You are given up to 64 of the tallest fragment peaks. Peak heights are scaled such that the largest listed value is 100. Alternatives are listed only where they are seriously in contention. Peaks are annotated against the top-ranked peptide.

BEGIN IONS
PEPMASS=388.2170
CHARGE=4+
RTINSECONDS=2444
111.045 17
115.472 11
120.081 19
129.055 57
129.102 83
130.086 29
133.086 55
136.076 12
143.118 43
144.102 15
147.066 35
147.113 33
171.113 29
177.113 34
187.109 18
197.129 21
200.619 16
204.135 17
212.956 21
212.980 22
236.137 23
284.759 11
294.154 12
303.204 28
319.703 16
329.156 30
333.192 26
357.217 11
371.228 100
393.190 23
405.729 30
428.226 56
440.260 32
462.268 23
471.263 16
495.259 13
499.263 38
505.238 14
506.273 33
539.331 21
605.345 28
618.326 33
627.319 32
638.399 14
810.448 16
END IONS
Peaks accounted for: 147.113 = y1 +K, 303.204 = y3 +GV, 440.260 = y4 +H, 539.331 = y5 +V, 638.399 = y6 +V, 319.703 = y6^2, 810.448 = y8 +GD, 405.729 = y8^2, 462.268 = y9^2 +L, 329.156 = b3 +GRD, 428.226 = b4 +V, 499.263 = b5 +A, 627.319 = b6 +Q, 506.273 = b10^2, 129.102 = y1-18, 130.086 = y1-17, 294.154 = int(VHG)
Candidate sequences: {"GRDVAQLGDVVHGVK": "99%"}
Modifications: none
Calculated monoisotopic mass: 1548.8372 Da
Explained intensity: 42%
Bonds covered: 10 of 14
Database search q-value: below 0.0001
Species: Bos taurus
Observed mass: 1548.839 Da

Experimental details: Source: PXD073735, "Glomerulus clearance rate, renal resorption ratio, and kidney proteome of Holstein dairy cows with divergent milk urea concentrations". The sample was prepared from Bos taurus. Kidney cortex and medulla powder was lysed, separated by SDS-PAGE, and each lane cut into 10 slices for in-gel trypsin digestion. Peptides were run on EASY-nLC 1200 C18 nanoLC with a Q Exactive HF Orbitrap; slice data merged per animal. Sample conditions: strain: German Holstein; material: kidney cortex and medulla; medium: total mixed ration, 15% crude protein. Protease for the digest: trypsin. For these measurements the instrument was Q Exactive HF.